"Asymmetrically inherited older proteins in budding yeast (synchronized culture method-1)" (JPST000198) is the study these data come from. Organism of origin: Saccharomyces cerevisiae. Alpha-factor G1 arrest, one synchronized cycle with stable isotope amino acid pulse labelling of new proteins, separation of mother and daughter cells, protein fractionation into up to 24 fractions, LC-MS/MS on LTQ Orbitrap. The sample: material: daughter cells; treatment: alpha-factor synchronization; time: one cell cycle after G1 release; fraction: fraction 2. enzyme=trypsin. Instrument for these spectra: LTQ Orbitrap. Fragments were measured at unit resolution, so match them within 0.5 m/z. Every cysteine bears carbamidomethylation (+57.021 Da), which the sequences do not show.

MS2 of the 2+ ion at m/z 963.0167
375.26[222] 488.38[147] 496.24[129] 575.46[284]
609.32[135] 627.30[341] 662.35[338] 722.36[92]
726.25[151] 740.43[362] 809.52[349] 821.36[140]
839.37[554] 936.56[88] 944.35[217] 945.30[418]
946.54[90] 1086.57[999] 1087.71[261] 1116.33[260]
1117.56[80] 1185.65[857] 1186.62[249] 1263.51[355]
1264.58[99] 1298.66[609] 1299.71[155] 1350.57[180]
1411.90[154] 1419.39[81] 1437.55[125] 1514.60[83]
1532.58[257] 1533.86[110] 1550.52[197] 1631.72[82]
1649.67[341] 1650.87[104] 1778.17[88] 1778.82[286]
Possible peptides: {"EEIAALIVNYFSSIVEK": 0.99}
PTMs: none
Chemical formula: C89H141N19O28
Precursor error: -0.3 ppm
Intensity explained: 85%
Bonds covered: 11 of 16
Source protein: Small glutamine-rich tetratricopeptide repeat-containing protein 2 (SGT2, Q12118)
Location: 6-22
Taxon: Saccharomyces cerevisiae
Neutral mass: 1924.019 Da
Fragment matches: 375.26 [y3], 488.38 [y4], 496.24 [b5-H2O], 575.46 [y5], 609.32 [b6-H2O], 627.30 [b6], 662.35 [y6], 722.36 [b7-H2O], 740.43 [b7], 809.52 [y7], 821.36 [b8-H2O], 839.37 [b8], 936.56 [b9-NH3], 1086.57 [y9], 1087.71 [y9 iso1], 1116.33 [b10], 1185.65 [y10], 1186.62 [y10 iso1], 1263.51 [b11], 1264.58 [b11 iso1], 1298.66 [y11], 1299.71 [y11 iso1], 1350.57 [b12], 1411.90 [y12], 1437.55 [b13], 1532.58 [b14-H2O], 1533.86 [b14-NH3], 1631.72 [b15-H2O], 1649.67 [b15], 1778.82 [b16]